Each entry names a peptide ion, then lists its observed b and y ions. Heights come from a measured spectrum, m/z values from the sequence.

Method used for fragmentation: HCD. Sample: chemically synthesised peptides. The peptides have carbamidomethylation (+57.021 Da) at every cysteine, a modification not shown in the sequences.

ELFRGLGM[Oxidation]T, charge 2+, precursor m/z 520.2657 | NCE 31
120.066 72 y1
243.134 23 b2
267.101 19 y2
324.122 13 y3
387.219 4 b7^2+
546.303 15 b4
603.325 9 b5
650.329 21 y6
716.409 53 b6
773.430 100 b7
797.397 85 y7
910.482 6 y8
920.466 26 b8

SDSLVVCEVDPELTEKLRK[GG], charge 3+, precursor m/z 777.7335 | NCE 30
203.066 18 b2
261.156 3 y1
290.098 41 b3
403.182 35 b4
502.251 27 b5
601.319 5 b6
614.356 61 y9^2+
658.436 7 y4
671.870 17 y10^2+
721.404 16 y11^2+
785.925 19 y12^2+
787.478 6 y5
865.941 79 y13^2+
888.526 17 y6
915.475 100 y14^2+
965.009 34 y15^2+
1001.610 8 y7
1021.551 5 y16^2+
1065.067 4 y17^2+
1130.653 4 y8
1227.706 69 y9
1342.733 20 y10
1441.801 7 y11
1570.844 3 y12

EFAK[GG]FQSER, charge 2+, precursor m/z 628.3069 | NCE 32
175.119 16 y1
277.118 10 b2
304.162 5 y2
348.155 2 b3
391.194 27 y3
454.733 9 y6^2+
490.251 9 y7^2+
519.252 31 y4
563.786 3 y8^2+
590.293 2 b4
666.321 100 y5
908.458 26 y6
979.496 40 y7
1126.564 2 y8